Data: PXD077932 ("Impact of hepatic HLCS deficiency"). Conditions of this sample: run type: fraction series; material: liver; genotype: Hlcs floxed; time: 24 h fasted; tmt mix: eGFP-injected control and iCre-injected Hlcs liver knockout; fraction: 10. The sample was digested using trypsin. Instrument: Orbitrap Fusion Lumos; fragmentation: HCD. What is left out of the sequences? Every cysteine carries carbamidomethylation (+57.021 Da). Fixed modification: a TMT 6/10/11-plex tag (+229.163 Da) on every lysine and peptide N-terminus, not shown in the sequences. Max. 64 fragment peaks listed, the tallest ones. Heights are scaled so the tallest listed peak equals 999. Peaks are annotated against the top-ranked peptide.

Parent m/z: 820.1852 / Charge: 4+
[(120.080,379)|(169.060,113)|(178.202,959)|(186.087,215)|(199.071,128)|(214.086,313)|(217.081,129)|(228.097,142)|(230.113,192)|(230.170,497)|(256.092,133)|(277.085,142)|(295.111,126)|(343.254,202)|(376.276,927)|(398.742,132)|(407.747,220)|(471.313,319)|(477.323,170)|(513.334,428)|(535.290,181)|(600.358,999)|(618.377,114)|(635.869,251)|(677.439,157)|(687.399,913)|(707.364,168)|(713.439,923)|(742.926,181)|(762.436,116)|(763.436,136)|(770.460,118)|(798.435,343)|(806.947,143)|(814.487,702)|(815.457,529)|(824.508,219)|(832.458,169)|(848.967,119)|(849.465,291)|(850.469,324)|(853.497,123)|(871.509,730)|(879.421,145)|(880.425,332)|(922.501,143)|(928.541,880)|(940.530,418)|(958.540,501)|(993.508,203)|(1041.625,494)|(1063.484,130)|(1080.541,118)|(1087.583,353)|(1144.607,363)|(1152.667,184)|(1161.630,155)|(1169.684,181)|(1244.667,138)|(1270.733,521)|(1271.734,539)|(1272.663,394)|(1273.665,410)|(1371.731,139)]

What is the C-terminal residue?
Lysine (K).

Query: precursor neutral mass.
Using (m/z − 1.00728) × 4, the mass is 3276.712 Da.

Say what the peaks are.
- y1+ +K, 376.276
- y2+ +H, 513.334
- y4+ +SS, 687.399
- y5+ +Q, 815.457
- y6+ +L, 928.541
- y7+ +L, 1041.625
- y8+ +Q, 1169.684
- y9+ +T, 1270.733
- y9++, 635.869
- y12++ +ENV, 806.947
- b1+ +L, 343.254
- b2+ +Q, 471.313
- b3+ +E, 600.358
- b4+ +L, 713.439
- b5+ +T, 814.487
- b6+ +G, 871.509
- b7+ +S, 958.540
- b8+ +E, 1087.583
- b9+ +G, 1144.607
- b10+ +Q, 1272.663
- b11+ +V, 1371.731
- y5-NH3+, 798.435
- y8-NH3+, 1152.667
- b6-H2O+, 853.497
- b7-H2O+, 940.530
- a10+, 1244.667
- internal GQ, 186.087
- internal SE-H2O, 199.071
- internal SE, 217.081
- internal TQ, 230.113
- internal M(+15.99)E, 277.085
- internal FM(+15.99), 295.111
- immonium F, 120.080
- intact tag, 230.170
- y9+ isotope, 1271.734
- b10+ isotope, 1273.665

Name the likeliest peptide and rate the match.
LQELTGSEGQVFM(+15.99)ENVTQLLQSSHK
P(correct): 0.99

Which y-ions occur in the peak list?
y1, y2, y4, y5, y6, y7, y8, y9 and y12.

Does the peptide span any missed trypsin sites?
None were missed.